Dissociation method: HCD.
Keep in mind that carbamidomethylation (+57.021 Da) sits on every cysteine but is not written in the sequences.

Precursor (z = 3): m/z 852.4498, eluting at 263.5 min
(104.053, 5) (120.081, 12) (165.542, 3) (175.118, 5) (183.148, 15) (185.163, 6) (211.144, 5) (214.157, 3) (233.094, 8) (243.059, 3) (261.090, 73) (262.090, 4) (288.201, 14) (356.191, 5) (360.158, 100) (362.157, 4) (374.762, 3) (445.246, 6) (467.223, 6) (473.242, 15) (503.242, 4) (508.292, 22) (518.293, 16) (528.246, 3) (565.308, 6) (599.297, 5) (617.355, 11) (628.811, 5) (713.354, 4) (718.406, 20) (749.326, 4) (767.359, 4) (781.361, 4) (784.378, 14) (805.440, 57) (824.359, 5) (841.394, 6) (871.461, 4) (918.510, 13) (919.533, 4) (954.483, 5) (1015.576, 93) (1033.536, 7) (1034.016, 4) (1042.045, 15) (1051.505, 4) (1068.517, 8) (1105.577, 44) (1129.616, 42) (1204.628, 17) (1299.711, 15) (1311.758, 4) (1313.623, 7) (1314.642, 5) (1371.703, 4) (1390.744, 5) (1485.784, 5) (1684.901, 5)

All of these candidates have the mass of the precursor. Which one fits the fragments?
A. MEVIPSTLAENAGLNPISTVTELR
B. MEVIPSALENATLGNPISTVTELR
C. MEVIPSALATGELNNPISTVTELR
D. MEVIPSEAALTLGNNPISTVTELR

MEVIPSTLAENAGLNPISTVTELR, option A. b and y ions matched: 19 for A, 16 for B, 16 for C and 15 for D.

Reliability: secure
Fragment ions:
| m/z | ion |
|---|---|
| 104.053 | imm. M |
| 175.118 | y1 |
| 183.148 | internal-IP-CO |
| 211.144 | internal-IP |
| 233.094 | a2 |
| 261.090 | b2 |
| 288.201 | y2 |
| 356.191 | internal-NAGL |
| 360.158 | b3 |
| 445.246 | a4 |
| 473.242 | b4 |
| 508.292 | y9++ |
| 518.293 | y4 |
| 565.308 | y10++ |
| 599.297 | internal-PSTLAE |
| 617.355 | y5 |
| 718.406 | y6 |
| 805.440 | y7 |
| 871.461 | b8 |
| 918.510 | y8 |
| 1015.576 | y9 |
| 1033.536 | y20-NH3++ |
| 1042.045 | y20++ |
| 1129.616 | y10 |
| 1299.711 | y12 |
| 1313.623 | b13 |
| 1684.901 | y16 |